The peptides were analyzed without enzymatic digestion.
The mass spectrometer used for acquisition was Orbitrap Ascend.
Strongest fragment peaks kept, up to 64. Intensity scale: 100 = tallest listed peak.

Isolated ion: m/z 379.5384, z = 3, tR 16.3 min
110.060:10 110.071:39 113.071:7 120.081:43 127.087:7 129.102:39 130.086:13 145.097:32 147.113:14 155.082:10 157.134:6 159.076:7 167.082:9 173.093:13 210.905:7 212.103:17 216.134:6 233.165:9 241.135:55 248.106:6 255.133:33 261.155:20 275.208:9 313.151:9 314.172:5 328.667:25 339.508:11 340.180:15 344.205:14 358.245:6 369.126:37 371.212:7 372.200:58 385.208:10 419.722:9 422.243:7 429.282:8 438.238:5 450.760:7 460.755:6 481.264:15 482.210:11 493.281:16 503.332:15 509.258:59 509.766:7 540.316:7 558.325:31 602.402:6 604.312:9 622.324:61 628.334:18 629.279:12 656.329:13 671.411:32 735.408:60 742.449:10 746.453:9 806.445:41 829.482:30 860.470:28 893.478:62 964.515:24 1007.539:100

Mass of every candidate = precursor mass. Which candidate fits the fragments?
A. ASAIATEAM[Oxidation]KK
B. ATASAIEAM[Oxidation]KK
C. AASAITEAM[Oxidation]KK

Answer: B
In terms of matched b and y ions, the counts are 6 for A, 10 for B and 5 for C.

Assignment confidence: firm
Peak identities: 129.102 -> y1-H2O | 130.086 -> y1-NH3 | 145.097 -> a2 | 147.113 -> y1 | 155.082 -> b2-H2O | 173.093 -> b2 | 216.134 -> a3 | 275.208 -> y2 | 313.151 -> b4-H2O | 314.172 -> internal AIE | 358.245 -> y3-CH4SO | 385.208 -> internal AIEA | 422.243 -> y3 | 429.282 -> y4-CH4SO | 438.238 -> y8-H2O++ | 493.281 -> y4 | 558.325 -> y5-CH4SO | 604.312 -> y5-H2O | 622.324 -> y5 | 671.411 -> y6-CH4SO | 735.408 -> y6 | 742.449 -> y7-CH4SO | 806.445 -> y7 | 829.482 -> y8-CH4SO | 893.478 -> y8 | 964.515 -> y9